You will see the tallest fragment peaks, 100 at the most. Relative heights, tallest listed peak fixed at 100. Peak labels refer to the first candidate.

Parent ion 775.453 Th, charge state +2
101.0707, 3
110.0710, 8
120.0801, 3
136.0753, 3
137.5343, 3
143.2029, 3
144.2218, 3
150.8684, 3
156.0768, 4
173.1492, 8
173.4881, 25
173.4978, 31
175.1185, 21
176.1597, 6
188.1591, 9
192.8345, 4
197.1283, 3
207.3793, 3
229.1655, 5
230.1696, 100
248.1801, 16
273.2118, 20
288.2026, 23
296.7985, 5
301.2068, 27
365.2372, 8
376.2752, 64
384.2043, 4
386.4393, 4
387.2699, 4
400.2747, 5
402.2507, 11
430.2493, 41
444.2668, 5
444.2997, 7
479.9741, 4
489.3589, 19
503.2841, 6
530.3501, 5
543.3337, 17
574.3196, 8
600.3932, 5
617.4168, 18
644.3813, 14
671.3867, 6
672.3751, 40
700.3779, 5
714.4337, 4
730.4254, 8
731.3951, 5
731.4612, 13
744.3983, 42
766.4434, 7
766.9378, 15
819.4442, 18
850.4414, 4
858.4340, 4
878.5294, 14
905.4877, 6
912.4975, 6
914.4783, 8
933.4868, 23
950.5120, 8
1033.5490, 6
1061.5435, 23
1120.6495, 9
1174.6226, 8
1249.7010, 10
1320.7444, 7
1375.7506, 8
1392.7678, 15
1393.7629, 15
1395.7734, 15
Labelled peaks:
101.0707,imm. Q
120.0801,imm. F
230.1696,intact tag
273.2118,a1
301.2068,b1
376.2752,y1
402.2507,a2
430.2493,b2
489.3589,y2
543.3337,b3
600.3932,y3-NH3
617.4168,y3
644.3813,a4
672.3751,b4
714.4337,y4-NH3
731.4612,y4
766.4434,parent-H2O++
766.9378,parent-NH3++
819.4442,b5
878.5294,y5
905.4877,a6
933.4868,b6
1033.5490,a7
1061.5435,b7
1120.6495,y7
1174.6226,b8
1249.7010,y8
Peptide matches:
1. (tmt)-AQ(deam)LEFNQIK(tmt) (99%)
Modifications: a TMT 6/10/11-plex tag on the N-terminus, deamidation on Q2 and a TMT 6/10/11-plex tag on K9; Molecular formula: C65[13C]8H118N14[15N]2O20; Explained intensity: 57%; Bond coverage: 8 of 8; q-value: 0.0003; Observed mass: 1548.891 Da

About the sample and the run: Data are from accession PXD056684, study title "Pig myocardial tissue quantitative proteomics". In terms of species, the sample is from Sus scrofa domesticus. The sample: strain: Large White; material: myocardial tissue. The digestion used trypsin. Measured on Orbitrap Fusion (HCD).